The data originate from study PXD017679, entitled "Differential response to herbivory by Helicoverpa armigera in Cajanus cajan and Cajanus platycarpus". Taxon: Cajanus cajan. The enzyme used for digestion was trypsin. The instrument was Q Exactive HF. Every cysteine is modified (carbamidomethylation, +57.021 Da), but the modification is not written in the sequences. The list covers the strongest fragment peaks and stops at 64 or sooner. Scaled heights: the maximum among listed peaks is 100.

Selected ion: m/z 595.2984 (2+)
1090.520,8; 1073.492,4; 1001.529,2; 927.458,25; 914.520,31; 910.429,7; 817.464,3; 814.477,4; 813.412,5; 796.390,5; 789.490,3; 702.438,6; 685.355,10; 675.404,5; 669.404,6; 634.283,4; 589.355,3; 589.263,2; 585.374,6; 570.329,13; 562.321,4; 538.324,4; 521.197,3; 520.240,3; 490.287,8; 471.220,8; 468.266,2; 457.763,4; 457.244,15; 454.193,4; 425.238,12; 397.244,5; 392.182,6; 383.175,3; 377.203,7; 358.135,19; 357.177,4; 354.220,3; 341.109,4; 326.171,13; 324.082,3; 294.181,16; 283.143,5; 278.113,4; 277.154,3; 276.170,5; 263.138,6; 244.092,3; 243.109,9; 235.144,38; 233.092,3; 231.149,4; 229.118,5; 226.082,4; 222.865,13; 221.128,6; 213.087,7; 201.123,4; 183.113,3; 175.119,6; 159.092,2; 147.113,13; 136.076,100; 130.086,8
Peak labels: 130.086 = y1-NH3 | 136.076 = imm. Y | 147.113 = y1 | 201.123 = internal DL-CO | 229.118 = internal DL | 235.144 = a2 | 243.109 = internal NQ | 244.092 = internal QD | 263.138 = b2 | 277.154 = y2-NH3 | 278.113 = internal YN | 294.181 = y2 | 357.177 = internal QDL | 358.135 = internal NQD | 392.182 = internal DLY | 457.244 = y3 | 471.220 = internal NQDL | 520.240 = internal QDLY | 521.197 = internal YNQD | 570.329 = y4 | 685.355 = y5 | 796.390 = y6-NH3 | 813.412 = y6 | 910.429 = y7-NH3 | 927.458 = y7 | 1073.492 = y8-NH3 | 1090.520 = y8
Candidate peptides:
1) VYNQDLYFK [secure, 99%]
Mods: none | Elemental formula: C57H80N12O16 | Mass error: +0.6 ppm | Matched intensity: 62% | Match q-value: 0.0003 | Species: Cajanus cajan | Precursor neutral mass: 1188.582 Da
Further peaks fit a co-eluting peptide: FKPDLVITEK, 2+, precursor 595.34. Ions: 276.170 = b2 | 377.203 = y3 | 490.287 = y4 | 589.355 = y5 | 702.438 = y6 | 817.464 = y7 | 914.520 = y8